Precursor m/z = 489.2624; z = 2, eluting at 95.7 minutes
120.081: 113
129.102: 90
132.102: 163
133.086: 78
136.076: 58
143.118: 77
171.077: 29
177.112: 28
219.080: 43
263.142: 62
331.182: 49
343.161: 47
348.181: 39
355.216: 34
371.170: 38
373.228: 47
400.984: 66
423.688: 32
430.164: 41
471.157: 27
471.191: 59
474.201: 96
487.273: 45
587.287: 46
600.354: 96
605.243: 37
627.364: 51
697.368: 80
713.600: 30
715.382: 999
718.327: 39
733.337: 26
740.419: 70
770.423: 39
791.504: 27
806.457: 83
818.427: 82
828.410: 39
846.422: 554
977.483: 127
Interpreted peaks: y1 +L (132.102), y2 +M (263.142), b3 +KLM (373.228), b5 +GG (487.273), b6 +L (600.354), b7 +D (715.382), b8 +M (846.422), y6-18 (587.287), y7-18 (718.327), b3-18 (355.216), b7-18 (697.368), b8-18 (828.410), a8 (818.427), int(GGLD) (343.161)
Peptide matches:
  KLMGGLDML, probability 99%
Modifications: none | Theoretical neutral mass: 976.5086 Da | Error: +1.7 ppm | Intensity explained: 62% | Backbone bonds with an ion: 5 of 8 | Protein: 11-beta-hydroxysteroid dehydrogenase 1 (HSD11B1, P28845) | Measured neutral mass: 976.510 Da | Stretches of unproven order: K1-M3

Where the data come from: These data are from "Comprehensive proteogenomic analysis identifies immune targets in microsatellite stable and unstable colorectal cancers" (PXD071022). This sample is of Homo sapiens origin. Conditions of this sample: material: primary tumor tissue (colon); clinical group: gastrointestinal stromal tumor; extract: HLA class I peptides (W6/32 immunoprecipitation). Which protease was used? None; the peptides were measured undigested. What were the spectra measured on? Orbitrap Ascend.